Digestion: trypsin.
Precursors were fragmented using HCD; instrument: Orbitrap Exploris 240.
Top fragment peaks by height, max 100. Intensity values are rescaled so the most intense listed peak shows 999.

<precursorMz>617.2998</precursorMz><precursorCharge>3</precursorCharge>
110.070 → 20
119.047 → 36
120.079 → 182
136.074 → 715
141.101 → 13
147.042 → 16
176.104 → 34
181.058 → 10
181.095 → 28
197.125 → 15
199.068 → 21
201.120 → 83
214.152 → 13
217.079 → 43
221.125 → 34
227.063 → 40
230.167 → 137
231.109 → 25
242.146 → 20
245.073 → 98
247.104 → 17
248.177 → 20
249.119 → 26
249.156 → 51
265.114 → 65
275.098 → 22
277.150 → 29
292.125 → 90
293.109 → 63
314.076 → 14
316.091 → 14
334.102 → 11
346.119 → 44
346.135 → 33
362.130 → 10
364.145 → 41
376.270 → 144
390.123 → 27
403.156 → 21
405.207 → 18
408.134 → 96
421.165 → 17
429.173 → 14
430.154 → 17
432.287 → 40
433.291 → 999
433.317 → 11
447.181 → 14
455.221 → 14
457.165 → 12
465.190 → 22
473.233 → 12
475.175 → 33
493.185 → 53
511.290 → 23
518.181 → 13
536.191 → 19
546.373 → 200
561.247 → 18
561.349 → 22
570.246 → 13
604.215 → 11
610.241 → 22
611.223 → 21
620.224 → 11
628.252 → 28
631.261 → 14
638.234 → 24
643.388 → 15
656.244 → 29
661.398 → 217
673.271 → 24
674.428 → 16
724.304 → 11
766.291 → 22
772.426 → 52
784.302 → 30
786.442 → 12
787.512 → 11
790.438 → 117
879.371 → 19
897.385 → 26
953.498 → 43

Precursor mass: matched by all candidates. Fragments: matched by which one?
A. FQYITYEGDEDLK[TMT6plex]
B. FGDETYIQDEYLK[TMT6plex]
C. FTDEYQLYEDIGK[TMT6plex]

C, FTDEYQLYEDIGK[TMT6plex]. Count the b and y ions that match: 1 for A, 1 for B and 12 for C.

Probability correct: 99%
Explained peaks:
| m/z | ion |
|---|---|
| 376.27 | y1 +K[TMT6plex] |
| 433.29 | y2 +G |
| 546.37 | y3 +I |
| 661.40 | y4 +D |
| 790.44 | y5 +E |
| 953.50 | y6 +Y |
| 249.12 | b2 +FT |
| 364.15 | b3 +D |
| 493.19 | b4 +E |
| 656.24 | b5 +Y |
| 784.30 | b6 +Q |
| 897.39 | b7 +L |
| 643.39 | y4-H2O |
| 772.43 | y5-H2O |
| 231.11 | b2-H2O |
| 346.14 | b3-H2O |
| 475.18 | b4-H2O |
| 638.23 | b5-H2O |
| 766.29 | b6-H2O |
| 879.37 | b7-H2O |
| 221.13 | a2 |
| 465.19 | a4 |
| 628.25 | a5 |
| 199.07 | internal TD-H2O |
| 214.15 | internal QL-CO |
| 217.08 | internal TD |
| 227.06 | internal DE-H2O |
| 242.15 | internal QL |
| 245.07 | internal DE |
| 249.16 | internal LY-CO |
| 265.11 | internal EY-CO |
| 275.10 | internal EY-H2O |
| 277.15 | internal LY |
| 292.13 | internal YQ |
| 293.11 | internal EY |
| 346.12 | internal TDE |
| 390.12 | internal DEY-H2O |
| 403.16 | internal EYQ-H2O |
| 405.21 | internal YQL |
| 408.13 | internal DEY |
| 421.17 | internal EYQ |
| 536.19 | internal DEYQ |
| 120.08 | imm. F |
| 136.07 | imm. Y |
| 230.17 | whole tag |